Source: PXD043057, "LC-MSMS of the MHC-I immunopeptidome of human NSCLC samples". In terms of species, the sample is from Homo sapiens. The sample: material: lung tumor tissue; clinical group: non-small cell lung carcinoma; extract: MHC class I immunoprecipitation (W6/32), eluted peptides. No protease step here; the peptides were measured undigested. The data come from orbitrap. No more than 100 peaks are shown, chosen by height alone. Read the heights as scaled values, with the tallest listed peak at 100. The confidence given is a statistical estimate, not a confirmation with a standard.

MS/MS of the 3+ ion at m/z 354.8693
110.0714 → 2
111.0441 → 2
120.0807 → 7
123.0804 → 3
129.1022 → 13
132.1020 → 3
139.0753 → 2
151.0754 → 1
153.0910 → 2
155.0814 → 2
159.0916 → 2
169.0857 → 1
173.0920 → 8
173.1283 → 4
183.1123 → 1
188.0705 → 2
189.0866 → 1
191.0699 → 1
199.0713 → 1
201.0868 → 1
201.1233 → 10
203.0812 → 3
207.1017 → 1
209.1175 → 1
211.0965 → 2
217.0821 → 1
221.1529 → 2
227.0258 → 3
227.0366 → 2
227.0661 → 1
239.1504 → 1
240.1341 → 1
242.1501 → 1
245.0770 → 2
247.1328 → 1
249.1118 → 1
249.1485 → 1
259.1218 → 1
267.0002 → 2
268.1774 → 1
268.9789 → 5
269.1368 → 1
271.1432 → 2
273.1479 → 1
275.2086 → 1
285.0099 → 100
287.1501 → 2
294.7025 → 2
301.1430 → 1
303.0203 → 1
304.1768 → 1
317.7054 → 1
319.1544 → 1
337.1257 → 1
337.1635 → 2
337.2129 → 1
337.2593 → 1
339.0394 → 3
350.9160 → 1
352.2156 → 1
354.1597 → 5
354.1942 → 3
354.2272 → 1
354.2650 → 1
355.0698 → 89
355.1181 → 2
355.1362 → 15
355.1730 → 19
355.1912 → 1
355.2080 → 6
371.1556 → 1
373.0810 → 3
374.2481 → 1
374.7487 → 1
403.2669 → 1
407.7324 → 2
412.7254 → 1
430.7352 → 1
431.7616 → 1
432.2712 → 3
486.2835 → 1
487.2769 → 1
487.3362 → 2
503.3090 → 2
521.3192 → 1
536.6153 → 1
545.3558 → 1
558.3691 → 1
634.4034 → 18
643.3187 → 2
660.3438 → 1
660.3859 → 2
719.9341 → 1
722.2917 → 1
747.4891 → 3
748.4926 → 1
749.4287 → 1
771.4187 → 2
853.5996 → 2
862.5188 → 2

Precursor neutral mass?
With 1.00728 as the proton mass, (m/z − 1.00728) × 3 = 1061.586 Da.

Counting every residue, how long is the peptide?
9 residues in total.

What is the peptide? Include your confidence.
AEDIFRKAL (99%)

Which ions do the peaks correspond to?
634.40 y_5+, 173.09 a_2+, 120.08 F immonium, 747.49 y_6+, 132.10 y_1+, 862.52 y_7+, 487.34 y_4+, 487.28 y_8-H2O++, 430.74 b_7++, 201.09 b_2+, 317.71 y_5++, 431.76 y_7++, 374.25 y_6++, 748.49 y_6+ 13C

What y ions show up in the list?
y1, y4, y5, y6 and y7.

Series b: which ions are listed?
b2 and b7.

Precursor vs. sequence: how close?
The calculated value is m/z 354.8696, and the resulting error is -0.8 ppm.

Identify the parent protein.
Interferon-induced protein with tetratricopeptide repeats 5 (IFIT5, Q13325), residues 357 to 365.